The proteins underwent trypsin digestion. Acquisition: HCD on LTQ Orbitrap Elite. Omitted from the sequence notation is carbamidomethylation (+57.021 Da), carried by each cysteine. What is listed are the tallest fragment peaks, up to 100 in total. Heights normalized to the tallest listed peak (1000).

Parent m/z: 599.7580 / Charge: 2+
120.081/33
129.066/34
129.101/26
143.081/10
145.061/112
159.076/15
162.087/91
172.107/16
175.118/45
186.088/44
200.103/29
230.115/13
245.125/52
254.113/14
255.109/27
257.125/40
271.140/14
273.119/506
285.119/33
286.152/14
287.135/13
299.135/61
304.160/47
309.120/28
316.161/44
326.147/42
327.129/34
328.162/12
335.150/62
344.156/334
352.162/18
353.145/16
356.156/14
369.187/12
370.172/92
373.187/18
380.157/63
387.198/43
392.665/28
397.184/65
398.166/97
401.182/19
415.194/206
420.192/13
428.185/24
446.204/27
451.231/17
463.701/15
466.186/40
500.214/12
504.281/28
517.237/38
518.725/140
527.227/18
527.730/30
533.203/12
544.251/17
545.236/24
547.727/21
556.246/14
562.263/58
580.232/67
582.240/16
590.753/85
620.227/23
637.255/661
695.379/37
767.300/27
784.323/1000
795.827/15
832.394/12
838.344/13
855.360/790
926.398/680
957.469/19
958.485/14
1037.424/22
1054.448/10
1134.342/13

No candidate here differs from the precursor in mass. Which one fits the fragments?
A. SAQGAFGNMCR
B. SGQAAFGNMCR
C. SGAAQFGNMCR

(B)
Matches among the b and y ions: 15 for A, 19 for B and 14 for C.

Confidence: 0.99
Marked peaks:
y1 +R 175.118
y2 +C 335.150
y3 +M 466.186
y4 +N 580.232
y5 +G 637.255
y6 +F 784.323
y6++ 392.665
y7 +A 855.360
y7++ 428.185
y8 +A 926.398
y8++ 463.701
y9 +Q 1054.448
y9++ 527.730
y10++ +G 556.246
b2 +SG 145.061
b3 +Q 273.119
b4 +A 344.156
b5 +A 415.194
b6 +F 562.263
y5-NH3 620.227
y6-NH3 767.300
y9-NH3 1037.424
y10-NH3++ 547.727
b3-H2O 255.109
b4-H2O 326.147
b4-NH3 327.129
b5-H2O 397.184
b5-NH3 398.166
b6-H2O 544.251
b6-NH3 545.236
a3 245.125
a4 316.161
a5 387.198
precursor-H2O++ 590.753
int. AA 143.081
int. QA-CO 172.107
int. GQ 186.088
int. QA 200.103
int. GQA 257.125
int. QAA 271.140
int. GQAA 328.162
immonium F 120.081